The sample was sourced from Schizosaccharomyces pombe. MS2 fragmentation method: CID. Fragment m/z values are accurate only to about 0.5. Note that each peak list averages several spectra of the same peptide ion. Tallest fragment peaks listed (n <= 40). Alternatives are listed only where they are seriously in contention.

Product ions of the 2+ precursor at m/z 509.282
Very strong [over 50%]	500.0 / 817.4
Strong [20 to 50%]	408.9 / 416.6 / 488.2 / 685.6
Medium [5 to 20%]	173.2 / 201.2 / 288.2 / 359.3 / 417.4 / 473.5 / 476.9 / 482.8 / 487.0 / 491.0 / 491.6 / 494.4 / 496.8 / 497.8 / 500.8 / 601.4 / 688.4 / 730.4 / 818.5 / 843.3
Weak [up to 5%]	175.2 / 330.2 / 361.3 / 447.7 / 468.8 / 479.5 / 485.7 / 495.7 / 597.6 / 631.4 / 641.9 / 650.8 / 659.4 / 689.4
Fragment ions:
- a2, 173.2
- y1, 175.2
- b2, 201.2
- y2, 288.2
- b3, 330.2
- y3, 359.3
- y4, 488.2
- precursor-H2O(2+), 500.0
- y5, 601.4
- a6, 631.4
- b6, 659.4
- y6, 688.4
- y6 M+1, 689.4
- b7, 730.4
- y7, 817.4
- y7 M+1, 818.5
- b8, 843.3
First choice: TVESLEAIR, probability 0.99
Modifications: none
Formula: C43H76N12O16
Theoretical neutral mass: 1016.5502 Da
Matched intensity: 60%
Taxon: Schizosaccharomyces pombe